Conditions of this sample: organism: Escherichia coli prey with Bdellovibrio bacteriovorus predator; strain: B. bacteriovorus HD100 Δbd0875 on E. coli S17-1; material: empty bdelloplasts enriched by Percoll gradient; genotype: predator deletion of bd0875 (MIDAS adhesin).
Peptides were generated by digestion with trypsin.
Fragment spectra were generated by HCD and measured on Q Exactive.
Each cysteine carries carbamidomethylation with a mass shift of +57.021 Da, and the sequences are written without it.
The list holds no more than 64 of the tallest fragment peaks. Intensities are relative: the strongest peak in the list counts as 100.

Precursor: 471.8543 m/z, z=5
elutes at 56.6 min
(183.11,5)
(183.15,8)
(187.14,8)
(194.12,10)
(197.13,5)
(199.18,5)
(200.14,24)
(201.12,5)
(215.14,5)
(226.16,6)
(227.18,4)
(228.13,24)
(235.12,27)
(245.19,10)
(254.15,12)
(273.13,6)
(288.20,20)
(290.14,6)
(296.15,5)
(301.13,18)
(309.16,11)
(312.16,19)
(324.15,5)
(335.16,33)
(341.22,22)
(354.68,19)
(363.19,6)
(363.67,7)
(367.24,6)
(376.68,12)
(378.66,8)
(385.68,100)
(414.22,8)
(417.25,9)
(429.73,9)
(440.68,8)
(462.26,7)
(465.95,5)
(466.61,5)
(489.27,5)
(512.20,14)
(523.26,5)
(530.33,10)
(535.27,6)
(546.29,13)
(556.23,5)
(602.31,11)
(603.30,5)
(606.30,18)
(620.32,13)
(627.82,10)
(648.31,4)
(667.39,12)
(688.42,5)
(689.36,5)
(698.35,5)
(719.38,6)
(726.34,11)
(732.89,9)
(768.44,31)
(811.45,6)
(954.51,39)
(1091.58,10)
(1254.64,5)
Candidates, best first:
1. ATVPHTIGNPLYHWTHLELR [fairly high, 90%]
Calculated mass: 2354.2284 Da
Precursor error: +2.9 ppm
Precursor neutral mass: 2354.235 Da
Specificity: one end was not made by the enzyme
Fragment assignments: y7 954.51; y6 768.44; y2 288.20; y8²⁺ 546.29; internal-PHTIGN 620.32; y5 667.39; b3-H2O 254.15; y4 530.33; y9²⁺ 627.82; y8 1091.58; y11²⁺ 732.89; y3 417.25; internal-LYH 414.22; y9 1254.64